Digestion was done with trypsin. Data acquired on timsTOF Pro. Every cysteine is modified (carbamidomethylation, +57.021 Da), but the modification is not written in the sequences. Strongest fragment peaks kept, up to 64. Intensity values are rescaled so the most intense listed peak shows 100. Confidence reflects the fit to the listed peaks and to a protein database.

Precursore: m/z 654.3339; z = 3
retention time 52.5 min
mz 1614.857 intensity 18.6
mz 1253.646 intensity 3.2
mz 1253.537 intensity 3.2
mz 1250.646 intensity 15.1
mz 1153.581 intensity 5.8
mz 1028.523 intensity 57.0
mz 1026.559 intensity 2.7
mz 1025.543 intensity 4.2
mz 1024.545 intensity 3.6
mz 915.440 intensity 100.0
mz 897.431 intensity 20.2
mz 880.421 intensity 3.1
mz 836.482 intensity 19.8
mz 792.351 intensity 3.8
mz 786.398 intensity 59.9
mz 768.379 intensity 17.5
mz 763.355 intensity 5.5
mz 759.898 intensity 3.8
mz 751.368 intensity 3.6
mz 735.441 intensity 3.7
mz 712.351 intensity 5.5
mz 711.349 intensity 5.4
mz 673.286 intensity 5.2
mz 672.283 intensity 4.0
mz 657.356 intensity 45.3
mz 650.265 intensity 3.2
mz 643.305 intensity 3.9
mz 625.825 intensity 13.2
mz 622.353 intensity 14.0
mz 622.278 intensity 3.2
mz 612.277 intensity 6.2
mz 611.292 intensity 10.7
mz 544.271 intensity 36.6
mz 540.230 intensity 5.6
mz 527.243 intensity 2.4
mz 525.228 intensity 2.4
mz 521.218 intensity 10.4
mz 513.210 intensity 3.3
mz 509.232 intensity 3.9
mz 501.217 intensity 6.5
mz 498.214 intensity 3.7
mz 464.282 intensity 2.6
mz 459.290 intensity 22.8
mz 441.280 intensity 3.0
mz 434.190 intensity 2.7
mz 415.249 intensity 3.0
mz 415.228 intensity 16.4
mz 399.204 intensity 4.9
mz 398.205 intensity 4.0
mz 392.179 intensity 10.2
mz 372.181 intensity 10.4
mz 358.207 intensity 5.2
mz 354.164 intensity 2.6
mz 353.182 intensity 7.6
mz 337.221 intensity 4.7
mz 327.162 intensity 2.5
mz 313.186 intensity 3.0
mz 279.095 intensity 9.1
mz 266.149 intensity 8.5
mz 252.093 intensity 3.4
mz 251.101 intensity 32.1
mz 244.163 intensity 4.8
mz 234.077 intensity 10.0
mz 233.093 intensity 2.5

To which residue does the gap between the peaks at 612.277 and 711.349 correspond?
A gap of 99.072 fits valine (V), residue mass 99.068.

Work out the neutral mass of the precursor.
Take the m/z, subtract 1.00728, multiply what remains by 3, and you get 1959.980 Da.

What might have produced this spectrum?
#1 VCSPPAVPEGMTLYPSKK (confidence 99%)

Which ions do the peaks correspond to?
y4-H2O 441.280, y4 459.290, b6 612.277, y5 622.353, y11 2+ 625.825, b7 711.349, y6 735.441, y7 836.482, y9 1024.545, y9 iso1 1025.543, y10 1153.581, y11 1250.646, y15 1614.857

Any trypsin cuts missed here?
The number of missed sites is 1: after K17.

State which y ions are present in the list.
y4, y5, y6, y7, y9, y10, y11 and y15.